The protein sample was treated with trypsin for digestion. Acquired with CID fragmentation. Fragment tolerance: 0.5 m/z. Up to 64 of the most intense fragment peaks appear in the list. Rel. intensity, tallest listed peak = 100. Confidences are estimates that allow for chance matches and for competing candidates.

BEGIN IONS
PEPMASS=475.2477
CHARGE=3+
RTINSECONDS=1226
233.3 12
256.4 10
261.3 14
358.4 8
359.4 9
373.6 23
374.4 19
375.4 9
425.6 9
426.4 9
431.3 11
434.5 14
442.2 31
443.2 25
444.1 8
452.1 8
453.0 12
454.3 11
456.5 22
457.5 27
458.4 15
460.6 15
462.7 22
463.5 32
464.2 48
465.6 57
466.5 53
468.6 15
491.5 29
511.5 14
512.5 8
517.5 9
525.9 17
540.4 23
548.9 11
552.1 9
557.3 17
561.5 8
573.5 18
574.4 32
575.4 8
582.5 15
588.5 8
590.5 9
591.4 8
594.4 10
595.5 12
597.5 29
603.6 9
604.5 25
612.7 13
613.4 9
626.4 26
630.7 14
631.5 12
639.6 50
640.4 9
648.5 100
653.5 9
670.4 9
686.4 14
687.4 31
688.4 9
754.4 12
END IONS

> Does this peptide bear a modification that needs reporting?
No, none.

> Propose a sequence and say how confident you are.
KAQDNLQDHLNK (99%)

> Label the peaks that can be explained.
261.3 → y2
511.5 → y4
626.4 → y5
754.4 → y6
434.5 → y7++
491.5 → y8++
548.9 → y9++
648.5 → y11++
557.3 → b5
670.4 → b6
457.5 → b8++
525.9 → b9++
582.5 → b10++
639.6 → b11++

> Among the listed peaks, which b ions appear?
b5, b6, b8, b9, b10 and b11.

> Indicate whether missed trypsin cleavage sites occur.
1 missed: after K1.

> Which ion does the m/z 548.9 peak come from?
Peak m/z 548.9 -> y9++: the last 9 residues (DNLQDHLNK), charge 2+.